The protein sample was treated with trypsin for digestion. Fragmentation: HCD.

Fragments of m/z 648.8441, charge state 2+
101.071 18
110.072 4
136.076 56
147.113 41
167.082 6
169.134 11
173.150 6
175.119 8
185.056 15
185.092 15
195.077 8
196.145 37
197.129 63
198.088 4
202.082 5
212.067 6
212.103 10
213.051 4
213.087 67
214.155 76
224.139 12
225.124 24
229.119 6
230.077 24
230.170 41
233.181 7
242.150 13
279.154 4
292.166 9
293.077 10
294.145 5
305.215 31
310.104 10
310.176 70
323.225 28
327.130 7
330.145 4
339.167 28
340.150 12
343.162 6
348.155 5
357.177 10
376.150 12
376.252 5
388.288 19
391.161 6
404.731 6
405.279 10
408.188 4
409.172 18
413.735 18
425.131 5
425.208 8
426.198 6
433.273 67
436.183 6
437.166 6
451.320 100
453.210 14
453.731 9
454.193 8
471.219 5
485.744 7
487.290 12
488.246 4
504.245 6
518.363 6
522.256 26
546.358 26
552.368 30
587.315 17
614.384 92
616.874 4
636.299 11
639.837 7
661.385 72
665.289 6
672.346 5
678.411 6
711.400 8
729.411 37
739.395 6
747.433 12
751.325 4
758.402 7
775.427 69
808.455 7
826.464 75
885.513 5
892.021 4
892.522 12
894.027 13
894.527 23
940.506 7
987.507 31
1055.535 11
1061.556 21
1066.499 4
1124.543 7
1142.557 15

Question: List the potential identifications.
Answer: QIDNPDYK(tmtpro), probability 0.99

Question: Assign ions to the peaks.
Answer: 451.320 -> y1+ +K(tmtpro) | 614.384 -> y2+ +Y | 729.411 -> y3+ +D | 826.464 -> y4+ +P | 413.735 -> y4++ | 940.506 -> y5+ +N | 1055.535 -> y6+ +D | 242.150 -> b2+ +QI | 357.177 -> b3+ +D | 471.219 -> b4+ +N | 711.400 -> y3-H2O+ | 808.455 -> y4-H2O+ | 404.731 -> y4-H2O++ | 224.139 -> b2-H2O+ | 225.124 -> b2-NH3+ | 339.167 -> b3-H2O+ | 340.150 -> b3-NH3+ | 453.210 -> b4-H2O+ | 454.193 -> b4-NH3+ | 665.289 -> b6-H2O+ | 101.071 -> a1+ | 214.155 -> a2+ | 639.837 -> precursor-H2O++ | 327.130 -> internal-DNP | 343.162 -> internal-IDN | 376.150 -> internal-PDY | 136.076 -> imm Y | 305.215 -> tag ion

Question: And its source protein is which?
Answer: Calreticulin (CALR, P27797, Homo sapiens), residues 279 to 286.

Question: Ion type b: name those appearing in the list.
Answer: b2, b3 and b4.